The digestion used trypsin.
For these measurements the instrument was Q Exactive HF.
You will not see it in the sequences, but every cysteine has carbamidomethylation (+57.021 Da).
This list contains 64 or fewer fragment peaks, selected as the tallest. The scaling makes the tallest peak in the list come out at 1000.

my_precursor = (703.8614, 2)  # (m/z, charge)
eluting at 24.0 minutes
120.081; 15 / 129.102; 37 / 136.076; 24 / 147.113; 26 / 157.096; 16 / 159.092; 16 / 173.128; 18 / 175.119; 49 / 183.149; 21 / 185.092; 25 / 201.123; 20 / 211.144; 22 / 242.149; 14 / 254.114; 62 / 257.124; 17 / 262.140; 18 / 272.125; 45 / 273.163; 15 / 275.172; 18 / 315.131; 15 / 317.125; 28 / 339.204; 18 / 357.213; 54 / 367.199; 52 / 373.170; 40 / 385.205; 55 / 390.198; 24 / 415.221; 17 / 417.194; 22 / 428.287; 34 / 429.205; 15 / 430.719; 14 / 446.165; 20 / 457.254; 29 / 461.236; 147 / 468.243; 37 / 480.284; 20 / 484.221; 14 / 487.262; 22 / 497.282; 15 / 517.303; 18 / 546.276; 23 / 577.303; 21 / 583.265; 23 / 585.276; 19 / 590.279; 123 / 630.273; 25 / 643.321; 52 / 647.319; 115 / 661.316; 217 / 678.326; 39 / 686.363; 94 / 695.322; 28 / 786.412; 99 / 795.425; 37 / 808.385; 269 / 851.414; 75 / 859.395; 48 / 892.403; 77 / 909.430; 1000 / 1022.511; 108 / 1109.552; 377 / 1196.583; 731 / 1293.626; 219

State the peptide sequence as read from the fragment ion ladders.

Precursor neutral mass is 1405.708 Da (m/z 703.8614, charge state 2+).

From the C-terminus, the y series, with water plus one proton (19.018) as its origin:
y1 147.113: +128.095 = K
y2 262.140: +115.027 = D
y3 390.198: +128.058 = Q
y4 461.236: +71.038 = A
y5 590.279: +129.043 = E
y6 661.316: +71.037 = A
y7 808.385: +147.069 = F
y8 909.430: +101.045 = T
y9 1022.511: +113.081 = L/I
y10 1109.552: +87.041 = S
y11 1196.583: +87.031 = S
y12 1293.626: +97.043 = P
The gap from the last y ion to the whole peptide (MH+) is 113.09, which corresponds to L/I

Here is the b series, read from the N-terminus and starting from a proton (1.007):
b2 211.144: +210.137 = a gap consistent with L/I + P
b4 385.205: +174.061 = a mass that would fit S + S

The spectrum is assigned to IPSSITFAEAQDK, calculated mass 1405.709 Da. The ladders do not distinguish L from I.

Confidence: 0.99
Marked peaks:
120.081,imm F
129.102,y1-H2O
147.113,y1
157.096,internal-PS-CO
173.128,internal-SI-CO
183.149,a2
185.092,internal-PS
201.123,internal-SI
211.144,b2
254.114,internal-PSS-H2O
262.140,y2
272.125,internal-PSS
315.131,internal-AQD
357.213,a4
367.199,b4-H2O
373.170,y3-NH3
385.205,b4
390.198,y3
461.236,y4
480.284,b5-H2O
546.276,y10-H2O^2+
590.279,y5
647.319,y12^2+
661.316,y6
808.385,y7
892.403,y8-NH3
909.430,y8
1022.511,y9
1109.552,y10
1196.583,y11
1293.626,y12